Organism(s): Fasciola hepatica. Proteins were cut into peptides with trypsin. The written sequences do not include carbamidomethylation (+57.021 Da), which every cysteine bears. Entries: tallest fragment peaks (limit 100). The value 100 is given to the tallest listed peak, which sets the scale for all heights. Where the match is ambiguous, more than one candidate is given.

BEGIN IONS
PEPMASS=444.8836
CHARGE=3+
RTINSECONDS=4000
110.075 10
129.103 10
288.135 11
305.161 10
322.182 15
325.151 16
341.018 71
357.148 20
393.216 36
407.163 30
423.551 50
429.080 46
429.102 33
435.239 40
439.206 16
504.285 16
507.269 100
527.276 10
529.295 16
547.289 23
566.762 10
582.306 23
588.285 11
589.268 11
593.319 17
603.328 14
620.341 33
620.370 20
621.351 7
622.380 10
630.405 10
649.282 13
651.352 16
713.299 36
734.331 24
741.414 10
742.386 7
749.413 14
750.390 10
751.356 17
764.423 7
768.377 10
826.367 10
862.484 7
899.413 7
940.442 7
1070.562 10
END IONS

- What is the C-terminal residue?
  It is arginine (R).

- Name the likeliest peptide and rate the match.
  M(+15.99)DAHLELNAFR
How sure: 98%

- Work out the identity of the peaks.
  y4: 507.269
y3: 393.216
b6: 713.299
y5: 620.341
b4-64: 407.163
b6^2+: 357.148
parent-17^3+: 439.206
y2: 322.182
y5-17: 603.328
y9: 1070.562
y2-17: 305.161
y9-17^2+: 527.276
b7: 826.367
y7: 862.484

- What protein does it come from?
  Phospholipid-transporting ATPase (D915_003458, A0A4E0RFL8), residues 735 to 745.

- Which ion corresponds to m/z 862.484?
  The m/z 862.484 peak is y7, meaning the last 7 residues (LELNAFR), charge 1+.

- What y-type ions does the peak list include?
  y2, y3, y4, y5, y7 and y9.

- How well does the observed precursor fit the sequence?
  Using the theoretical m/z of 444.8837, one obtains an error of -0.2 ppm.